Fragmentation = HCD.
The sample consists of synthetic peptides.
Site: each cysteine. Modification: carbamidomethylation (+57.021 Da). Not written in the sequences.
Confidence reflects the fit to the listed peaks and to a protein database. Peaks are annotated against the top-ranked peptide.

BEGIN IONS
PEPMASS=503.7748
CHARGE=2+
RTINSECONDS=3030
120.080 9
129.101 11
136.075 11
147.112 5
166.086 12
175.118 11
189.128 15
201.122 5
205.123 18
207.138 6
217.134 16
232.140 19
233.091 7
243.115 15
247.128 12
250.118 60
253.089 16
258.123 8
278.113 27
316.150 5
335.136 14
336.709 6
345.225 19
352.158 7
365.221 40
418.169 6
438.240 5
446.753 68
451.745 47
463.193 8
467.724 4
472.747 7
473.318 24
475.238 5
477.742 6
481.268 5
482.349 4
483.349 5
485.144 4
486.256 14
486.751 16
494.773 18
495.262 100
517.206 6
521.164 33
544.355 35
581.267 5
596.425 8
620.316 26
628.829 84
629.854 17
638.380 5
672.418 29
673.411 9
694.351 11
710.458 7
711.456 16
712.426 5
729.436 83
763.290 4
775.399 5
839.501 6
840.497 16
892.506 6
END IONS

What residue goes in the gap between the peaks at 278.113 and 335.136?
Observed difference: 57.023. Matching residue: glycine (G). Residue mass: 57.021.

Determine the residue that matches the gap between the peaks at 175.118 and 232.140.
A difference of 57.022 is observed; it matches glycine (G), residue mass 57.021.

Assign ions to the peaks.
imm. Y (136.075) | y1 (175.118) | y2 (232.140) | a2 (250.118) | b2 (278.113) | b3 (335.136) | y6(2+) (336.709) | y3 (345.225) | y7(2+) (365.221) | y8-17(2+) (438.240) | y8(2+) (446.753) | b4 (463.193) | y4 (473.318) | p-18(2+) (494.773) | p-17(2+) (495.262) | b5-17 (517.206) | y5 (544.355) | y6 (672.418) | y7 (729.436) | b7 (775.399) | y8 (892.506)

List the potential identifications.
NYGQAKLGR
Assignment confidence: 0.99

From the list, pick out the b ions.
b2, b3, b4 and b7.

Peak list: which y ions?
y1, y2, y3, y4, y5, y6, y7 and y8.

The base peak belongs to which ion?
m/z 495.262 represents p-17(2+), namely the whole peptide after loss of ammonia.